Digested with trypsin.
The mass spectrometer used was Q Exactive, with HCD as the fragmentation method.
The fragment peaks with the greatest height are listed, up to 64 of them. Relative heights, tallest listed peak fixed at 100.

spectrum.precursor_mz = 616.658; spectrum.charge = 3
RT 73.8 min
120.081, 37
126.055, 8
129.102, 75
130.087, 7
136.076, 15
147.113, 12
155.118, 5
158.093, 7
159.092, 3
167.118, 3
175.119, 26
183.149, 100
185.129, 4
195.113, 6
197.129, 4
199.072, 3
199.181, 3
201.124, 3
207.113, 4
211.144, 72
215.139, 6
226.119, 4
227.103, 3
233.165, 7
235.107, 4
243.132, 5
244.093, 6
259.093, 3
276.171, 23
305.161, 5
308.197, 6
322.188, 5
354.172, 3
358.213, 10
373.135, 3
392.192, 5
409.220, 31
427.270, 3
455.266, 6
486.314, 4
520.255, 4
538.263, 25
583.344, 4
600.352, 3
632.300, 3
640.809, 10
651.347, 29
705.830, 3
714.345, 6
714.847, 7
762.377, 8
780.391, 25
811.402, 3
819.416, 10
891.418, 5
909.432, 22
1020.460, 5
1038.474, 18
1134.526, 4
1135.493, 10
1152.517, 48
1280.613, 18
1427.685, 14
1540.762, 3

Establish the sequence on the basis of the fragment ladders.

The 3+ precursor at m/z 616.658 corresponds to a neutral mass of 1846.952 Da.

Start at 19.018 (water plus a proton) and follow the y series from the C-terminus:
y1 175.119: +156.101 = R
y2 322.188: +147.069 = F
y3 409.220: +87.032 = S
y4 538.263: +129.043 = E
y5 651.347: +113.084 = L/I
y6 780.391: +129.044 = E
y7 909.432: +129.041 = E
y8 1038.474: +129.042 = E
y9 1152.517: +114.043 = N
y10 1280.613: +128.096 = K
y11 1427.685: +147.072 = F
y12 1540.762: +113.077 = L/I
Last y ion to whole peptide (MH+): 307.20 = residues not identified by this step

The b series is read from the N-terminus and starts from a proton (1.007):
b2 211.144: +210.137 = maybe L/I + P; order not shown
b3 308.197: +97.053 = P

Putting the steps together: [210.137 Da]PLFKNEEELESFR. This is not a full sequence. Leu and Ile weigh the same, so both are written L.

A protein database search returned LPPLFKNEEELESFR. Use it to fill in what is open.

LP accounts for the 210.137 gap (calc. 210.137).
Calculated mass 1846.947 Da; observed 1846.952 Da.

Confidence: very high, 99%
Peaks accounted for: immonium F at 120.081 | y1-NH3 at 158.093 | internal-PP-CO at 167.118 | y1 at 175.119 | a2 at 183.149 | internal-PP at 195.113 | internal-SF-CO at 207.113 | b2 at 211.144 | internal-EL-CO at 215.139 | internal-SF at 235.107 | internal-EL at 243.132 | internal-NE at 244.093 | internal-EE at 259.093 | internal-FK at 276.171 | y2-NH3 at 305.161 | b3 at 308.197 | y2 at 322.188 | internal-PLF at 358.213 | internal-NEE at 373.135 | y3-NH3 at 392.192 | y3 at 409.220 | internal-PPLF at 455.266 | y4-H2O at 520.255 | y4 at 538.263 | internal-PLFKN at 600.352 | y10-NH3^2+ at 632.300 | y10^2+ at 640.809 | y5 at 651.347 | y11-NH3^2+ at 705.830 | y11^2+ at 714.345 | y11^2+ 13C at 714.847 | y6-H2O at 762.377 | y6 at 780.391 | y13^2+ at 819.416 | y7-H2O at 891.418 | y7 at 909.432 | y8-H2O at 1020.460 | y8 at 1038.474 | y9-NH3 at 1135.493 | y9 at 1152.517 | y10 at 1280.613 | y11 at 1427.685 | y12 at 1540.762